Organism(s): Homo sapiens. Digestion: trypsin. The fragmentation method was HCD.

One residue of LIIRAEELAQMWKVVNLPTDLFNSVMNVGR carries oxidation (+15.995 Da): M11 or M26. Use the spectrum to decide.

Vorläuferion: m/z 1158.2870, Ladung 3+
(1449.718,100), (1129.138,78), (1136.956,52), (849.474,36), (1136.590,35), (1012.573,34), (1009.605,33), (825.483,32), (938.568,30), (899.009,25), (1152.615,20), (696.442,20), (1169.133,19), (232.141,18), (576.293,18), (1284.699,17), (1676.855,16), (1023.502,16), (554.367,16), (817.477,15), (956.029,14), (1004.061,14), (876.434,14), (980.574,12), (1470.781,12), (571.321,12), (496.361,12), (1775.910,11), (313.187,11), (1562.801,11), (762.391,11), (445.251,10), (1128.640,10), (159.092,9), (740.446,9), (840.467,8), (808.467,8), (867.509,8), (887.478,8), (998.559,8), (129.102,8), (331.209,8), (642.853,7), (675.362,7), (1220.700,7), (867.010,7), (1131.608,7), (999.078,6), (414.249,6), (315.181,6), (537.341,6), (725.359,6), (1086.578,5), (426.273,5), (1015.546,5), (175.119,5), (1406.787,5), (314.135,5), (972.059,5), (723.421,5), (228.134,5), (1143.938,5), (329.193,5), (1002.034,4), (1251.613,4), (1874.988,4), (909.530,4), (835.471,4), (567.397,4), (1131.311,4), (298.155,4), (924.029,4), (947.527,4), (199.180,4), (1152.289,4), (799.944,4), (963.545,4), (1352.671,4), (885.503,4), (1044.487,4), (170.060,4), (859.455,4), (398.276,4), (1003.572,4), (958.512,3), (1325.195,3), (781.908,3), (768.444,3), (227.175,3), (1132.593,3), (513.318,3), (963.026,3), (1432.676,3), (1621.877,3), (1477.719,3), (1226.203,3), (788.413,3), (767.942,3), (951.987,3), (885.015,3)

So it is M11: LIIRAEELAQM(ox)WKVVNLPTDLFNSVMNVGR. ion(s): b14++ at 849.474, y10+ at 1136.590 and y13+ at 1449.718 | fits: M11 | does not fit: M26.

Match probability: 99%
Assignments:
175.119  y1+ +R
232.141  y2+ +G
331.209  y3+ +V
445.251  y4+ +N
576.293  y5+ +M
675.362  y6+ +V
762.391  y7+ +S
876.434  y8+ +N
1023.502  y9+ +F
1136.590  y10+ +L
1251.613  y11+ +D
1352.671  y12+ +T
1449.718  y13+ +P
725.359  y13++
1562.801  y14+ +L
781.908  y14++
1676.855  y15+ +N
1775.910  y16+ +V
1874.988  y17+ +V
1002.034  y18++ +K
227.175  b2+ +LI
496.361  b4+ +IR
567.397  b5+ +A
696.442  b6+ +E
825.483  b7+ +E
938.568  b8+ +L
1009.605  b9+ +A
1284.699  b11+ +QM(ox)
642.853  b11++
1470.781  b12+ +W
799.944  b13++ +K
849.474  b14++ +V
899.009  b15++ +V
956.029  b16++ +N
1012.573  b17++ +L
1169.133  b20++ +PTD
1086.578  y19-NH3++
1220.700  b11-CH4SO+
1406.787  b12-CH4SO+
840.467  b14-H2O++
1003.572  b17-H2O++
1004.061  b17-NH3++
199.180  a2+
1136.956  precursor-CH4SO+++
1152.289  precursor-H2O+++
1152.615  precursor-NH3+++
228.134  int(NL)
313.187  int(LAQ)
314.135  int(PTD)
315.181  int(WK)
414.249  int(WKV)
426.273  int(VVNL)
513.318  int(WKVV)
159.092  W immonium